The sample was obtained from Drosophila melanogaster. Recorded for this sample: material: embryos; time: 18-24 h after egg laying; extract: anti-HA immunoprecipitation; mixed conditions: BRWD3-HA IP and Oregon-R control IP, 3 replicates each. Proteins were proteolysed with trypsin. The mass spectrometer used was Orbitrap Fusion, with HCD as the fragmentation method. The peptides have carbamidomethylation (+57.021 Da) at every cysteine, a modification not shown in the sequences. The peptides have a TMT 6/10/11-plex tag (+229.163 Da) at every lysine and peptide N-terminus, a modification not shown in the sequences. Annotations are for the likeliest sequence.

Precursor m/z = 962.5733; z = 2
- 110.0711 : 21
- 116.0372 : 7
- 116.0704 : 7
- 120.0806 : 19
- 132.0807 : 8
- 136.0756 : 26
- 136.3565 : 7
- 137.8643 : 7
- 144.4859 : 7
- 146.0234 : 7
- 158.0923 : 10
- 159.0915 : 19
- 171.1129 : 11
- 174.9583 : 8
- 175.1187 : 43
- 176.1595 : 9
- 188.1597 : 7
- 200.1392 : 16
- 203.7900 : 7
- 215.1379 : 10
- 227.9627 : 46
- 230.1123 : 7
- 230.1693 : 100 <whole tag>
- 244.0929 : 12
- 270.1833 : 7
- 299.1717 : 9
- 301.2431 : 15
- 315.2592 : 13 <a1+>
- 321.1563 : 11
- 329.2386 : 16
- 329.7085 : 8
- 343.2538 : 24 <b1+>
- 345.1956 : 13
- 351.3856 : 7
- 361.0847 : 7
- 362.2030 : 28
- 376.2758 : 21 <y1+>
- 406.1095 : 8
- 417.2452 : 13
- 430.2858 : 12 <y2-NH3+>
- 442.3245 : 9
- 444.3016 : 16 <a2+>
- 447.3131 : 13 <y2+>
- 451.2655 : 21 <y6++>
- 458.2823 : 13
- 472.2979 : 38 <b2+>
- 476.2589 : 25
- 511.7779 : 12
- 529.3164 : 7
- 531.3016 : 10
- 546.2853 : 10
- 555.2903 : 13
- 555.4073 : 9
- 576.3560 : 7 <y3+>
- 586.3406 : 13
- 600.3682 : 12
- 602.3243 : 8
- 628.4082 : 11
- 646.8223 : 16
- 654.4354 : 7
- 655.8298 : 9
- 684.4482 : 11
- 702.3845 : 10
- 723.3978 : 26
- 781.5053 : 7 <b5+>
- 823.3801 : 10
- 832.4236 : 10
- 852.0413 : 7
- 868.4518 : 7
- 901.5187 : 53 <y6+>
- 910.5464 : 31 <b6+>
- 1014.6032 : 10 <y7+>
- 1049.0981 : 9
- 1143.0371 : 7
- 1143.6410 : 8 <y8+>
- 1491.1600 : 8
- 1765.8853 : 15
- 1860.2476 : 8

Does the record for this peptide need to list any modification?
No, there is none to report.

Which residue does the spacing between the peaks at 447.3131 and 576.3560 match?
Here the gap is 129.0429, a match for glutamate (E) with its residue mass of 129.0426.

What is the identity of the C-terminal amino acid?
Lysine (K).

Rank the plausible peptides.
IEPLVEIPEVEAK (very high)